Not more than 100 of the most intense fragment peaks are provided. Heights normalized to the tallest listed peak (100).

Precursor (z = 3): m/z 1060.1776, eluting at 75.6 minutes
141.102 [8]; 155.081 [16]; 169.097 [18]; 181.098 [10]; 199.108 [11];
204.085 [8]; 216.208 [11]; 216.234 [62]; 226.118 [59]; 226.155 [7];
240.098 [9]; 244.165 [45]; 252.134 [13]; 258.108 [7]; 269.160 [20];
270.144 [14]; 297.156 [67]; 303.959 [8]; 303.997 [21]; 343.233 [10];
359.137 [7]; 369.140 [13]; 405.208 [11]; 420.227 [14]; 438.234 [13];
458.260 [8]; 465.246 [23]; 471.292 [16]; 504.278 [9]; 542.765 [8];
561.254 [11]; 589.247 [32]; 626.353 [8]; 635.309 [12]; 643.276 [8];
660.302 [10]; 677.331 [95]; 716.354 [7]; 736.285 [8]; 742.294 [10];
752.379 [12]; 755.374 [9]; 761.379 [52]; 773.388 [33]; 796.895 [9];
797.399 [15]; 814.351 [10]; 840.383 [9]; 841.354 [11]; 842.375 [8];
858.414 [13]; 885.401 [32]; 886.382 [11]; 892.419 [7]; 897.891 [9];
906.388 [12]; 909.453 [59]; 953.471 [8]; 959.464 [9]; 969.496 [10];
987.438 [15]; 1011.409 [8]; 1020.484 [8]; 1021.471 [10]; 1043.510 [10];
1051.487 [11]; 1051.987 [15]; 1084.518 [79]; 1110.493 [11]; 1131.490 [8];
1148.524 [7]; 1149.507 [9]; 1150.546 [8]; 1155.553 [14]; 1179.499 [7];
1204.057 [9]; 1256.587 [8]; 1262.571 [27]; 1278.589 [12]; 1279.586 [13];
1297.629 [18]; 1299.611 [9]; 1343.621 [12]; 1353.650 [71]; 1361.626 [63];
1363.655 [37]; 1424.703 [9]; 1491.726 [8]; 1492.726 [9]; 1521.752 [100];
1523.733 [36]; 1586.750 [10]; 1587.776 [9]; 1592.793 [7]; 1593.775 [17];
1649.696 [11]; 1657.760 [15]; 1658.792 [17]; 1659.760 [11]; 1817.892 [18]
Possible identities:
1. IQDVGLM[Oxidation]PM[Oxidation]GGMVPGAAPAPTAPEAAEEDVPK: leaning
2. IQDVGLM[Oxidation]PMGGM[Oxidation]VPGAAPAPTAPEAAEEDVPK: doubtful
The peaks do not settle the modification site.
Source protein: Large ribosomal subunit protein bL12m (MRPL12, Q7YR75); Location: 92-123; Organism: Bos taurus
Fragment annotation for the leading candidate: 141.102: int AP-CO, 155.081: int PG, 169.097: int AP, 181.098: int PT-H2O, 199.108: int PT, 226.118: int PGA, 226.155: y2-H2O, 244.165: y2, 252.134: int APT-H2O, 270.144: int APT, 297.156: int PGAA, 343.233: y3, 359.137: int PM[Oxidation]GG, 438.234: b4-H2O, 458.260: y4, 465.246: int PGAAPA, 542.765: y10^2, 589.247: int PM[Oxidation]GGMV, 626.353: b6, 677.331: y13^2, 716.354: y6, 752.379: y15-H2O^2, 755.374: b7-H2O, 761.379: y15^2, 773.388: b7, 796.895: y16^2, 797.399: y16^2 M+1, 858.414: y8, 909.453: y19^2, 953.471: b9-CH4SO, 1084.518: y10, 1155.553: y11, 1256.587: y12, 1262.571: b12, 1297.629: b13-CH4SO, 1343.621: b13-H2O, 1353.650: y13, 1361.626: b13, 1424.703: y14, 1521.752: y15, 1586.750: b16, 1592.793: y16, 1593.775: b17-CH4SO, 1657.760: b17, 1817.892: y19

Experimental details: Sample species: Bos taurus. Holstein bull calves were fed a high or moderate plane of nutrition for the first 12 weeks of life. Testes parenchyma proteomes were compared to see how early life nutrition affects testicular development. Conditions of this sample: material: testes parenchyma. Protein cleavage by trypsin. Mass spectrometer Q Exactive, fragmentation HCD.